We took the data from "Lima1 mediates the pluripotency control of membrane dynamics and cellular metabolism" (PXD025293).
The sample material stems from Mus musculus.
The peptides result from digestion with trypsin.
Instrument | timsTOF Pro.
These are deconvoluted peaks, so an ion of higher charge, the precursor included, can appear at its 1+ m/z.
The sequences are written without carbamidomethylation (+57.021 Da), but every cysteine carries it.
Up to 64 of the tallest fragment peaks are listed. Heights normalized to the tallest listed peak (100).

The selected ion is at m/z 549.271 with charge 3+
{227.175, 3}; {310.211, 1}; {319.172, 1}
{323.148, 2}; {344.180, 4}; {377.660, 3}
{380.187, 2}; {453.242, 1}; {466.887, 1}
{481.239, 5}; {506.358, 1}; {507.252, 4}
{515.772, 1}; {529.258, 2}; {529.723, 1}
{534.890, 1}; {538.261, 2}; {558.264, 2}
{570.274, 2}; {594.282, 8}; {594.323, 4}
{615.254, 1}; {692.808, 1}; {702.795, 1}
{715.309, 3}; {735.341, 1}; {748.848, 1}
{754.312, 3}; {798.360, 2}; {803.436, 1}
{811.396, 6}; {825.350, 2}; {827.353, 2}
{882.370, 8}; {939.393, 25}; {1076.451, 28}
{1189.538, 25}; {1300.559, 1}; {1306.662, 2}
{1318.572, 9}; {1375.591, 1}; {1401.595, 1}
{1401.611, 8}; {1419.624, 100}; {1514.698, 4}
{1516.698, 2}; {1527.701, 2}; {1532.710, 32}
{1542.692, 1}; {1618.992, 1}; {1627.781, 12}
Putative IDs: {"LLTEIHGGACSTSSGR": "99%"}
Calculated monoisotopic mass: 1644.7890 Da; Explained intensity: 83%; Bonds covered: 12 of 15
Matched peaks:
y14	1419.624
y15	1532.710
y11	1076.451
y12	1189.538
y10	939.393
y13	1318.572
y6	594.282
y9	882.370
y14-H2O	1401.611
internal-TEIH	481.239
y5	507.252
internal-LTE	344.180
y15-H2O	1514.698
y7	754.312
y7²⁺	377.660
b2	227.175
y8	825.350
internal-HGGA	323.148
b11²⁺	570.274
y3	319.172
y13-H2O	1300.559
b3-H2O	310.211
y11-H2O²⁺	529.723
b8-H2O	803.436